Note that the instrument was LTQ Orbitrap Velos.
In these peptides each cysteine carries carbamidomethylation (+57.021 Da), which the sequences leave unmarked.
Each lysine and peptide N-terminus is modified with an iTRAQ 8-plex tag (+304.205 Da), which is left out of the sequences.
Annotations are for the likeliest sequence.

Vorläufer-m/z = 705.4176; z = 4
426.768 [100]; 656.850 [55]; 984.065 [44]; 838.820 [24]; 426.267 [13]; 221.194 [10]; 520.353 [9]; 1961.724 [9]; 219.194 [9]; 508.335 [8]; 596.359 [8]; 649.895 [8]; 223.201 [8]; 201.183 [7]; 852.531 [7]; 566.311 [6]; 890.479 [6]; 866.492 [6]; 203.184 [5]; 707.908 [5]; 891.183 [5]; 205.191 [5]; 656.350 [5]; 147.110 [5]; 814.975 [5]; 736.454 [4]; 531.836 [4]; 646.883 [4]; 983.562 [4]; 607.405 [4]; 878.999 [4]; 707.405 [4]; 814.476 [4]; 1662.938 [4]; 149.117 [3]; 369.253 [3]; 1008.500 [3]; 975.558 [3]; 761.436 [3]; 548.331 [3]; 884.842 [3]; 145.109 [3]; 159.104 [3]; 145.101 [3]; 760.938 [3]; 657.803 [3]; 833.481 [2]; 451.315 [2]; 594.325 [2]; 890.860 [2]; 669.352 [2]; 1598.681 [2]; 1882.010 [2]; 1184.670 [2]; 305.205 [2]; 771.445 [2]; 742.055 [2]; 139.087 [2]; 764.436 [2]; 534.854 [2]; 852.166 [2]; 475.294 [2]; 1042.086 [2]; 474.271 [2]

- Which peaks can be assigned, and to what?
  [(451.315, "y(1) +K"), (508.335, "y(2) +G"), (607.405, "y(3) +V"), (520.353, "y(4)^2 +K"), (649.895, "y(7)^2 +SGD"), (707.405, "y(8)^2 +D"), (814.476, "y(10)^2 +TI"), (878.999, "y(11)^2 +E"), (984.065, "y(13)^2 +PL"), (369.253, "b(1)^2 +K"), (852.531, "b(2) +D"), (426.768, "b(2)^2"), (475.294, "b(3)^2 +P"), (531.836, "b(4)^2 +L"), (596.359, "b(5)^2 +E"), (646.883, "b(6)^2 +T"), (760.938, "b(8)^2 +ID"), (890.479, "b(11)^2 +SGD"), (1184.670, "b(14)^2 +KVG"), (975.558, "y(13)-NH3^2"), (548.331, "int(DK)"), (707.908, "y(8)^2 isotope"), (761.436, "b(8)^2 isotope"), (814.975, "y(10)^2 isotope")]

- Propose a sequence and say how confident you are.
  KDPLETIDSGDKVGK
Chance of being right: 99%